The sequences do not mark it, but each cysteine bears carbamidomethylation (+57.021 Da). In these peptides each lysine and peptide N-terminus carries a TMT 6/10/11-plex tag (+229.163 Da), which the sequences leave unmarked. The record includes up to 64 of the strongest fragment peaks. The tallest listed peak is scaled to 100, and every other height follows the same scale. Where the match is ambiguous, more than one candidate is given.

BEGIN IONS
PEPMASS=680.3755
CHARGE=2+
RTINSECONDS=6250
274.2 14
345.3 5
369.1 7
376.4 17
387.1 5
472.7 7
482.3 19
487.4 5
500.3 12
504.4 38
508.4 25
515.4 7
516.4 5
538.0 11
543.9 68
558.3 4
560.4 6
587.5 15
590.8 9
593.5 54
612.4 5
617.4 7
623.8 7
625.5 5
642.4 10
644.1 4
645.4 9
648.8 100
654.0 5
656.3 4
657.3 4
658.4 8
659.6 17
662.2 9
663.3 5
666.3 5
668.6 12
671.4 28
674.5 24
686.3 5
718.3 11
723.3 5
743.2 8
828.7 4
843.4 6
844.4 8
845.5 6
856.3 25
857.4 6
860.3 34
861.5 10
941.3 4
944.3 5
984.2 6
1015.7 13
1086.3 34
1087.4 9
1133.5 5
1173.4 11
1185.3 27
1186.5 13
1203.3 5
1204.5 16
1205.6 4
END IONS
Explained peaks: {"y4": 504.4, "y5 +L": 617.4, "y8 +ELR": 1015.7, "y8²⁺": 508.4, "b1 +D": 345.3, "b3 +EL": 587.5, "b8²⁺": 593.5, "y4-NH3": 487.4, "a5": 828.7, "prec-H2O²⁺": 671.4}
Peptide: DELRLEEAR
ID confidence: strong
Modified residues: only the fixed ones; Error: +0.6 ppm; Intensity explained: 22%; Bond coverage: 5 of 8; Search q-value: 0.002; Taxon: Homo sapiens; Neutral mass: 1358.736 Da; Order taken from the database: E2-L3, E6-A8

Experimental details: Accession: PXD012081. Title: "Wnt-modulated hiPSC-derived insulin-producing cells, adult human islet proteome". This sample is of Homo sapiens origin. Experimental condition: run type: fraction series; material: hiPSC-derived pancreatic endocrine cells and adult pancreatic islets (mixed in TMT pool); extract: basic pH reversed-phase peptide fraction. The digesting enzyme was trypsin. The measurements used Orbitrap Fusion as the mass spectrometer and CID for fragmentation. Fragment tolerance: 0.5 m/z.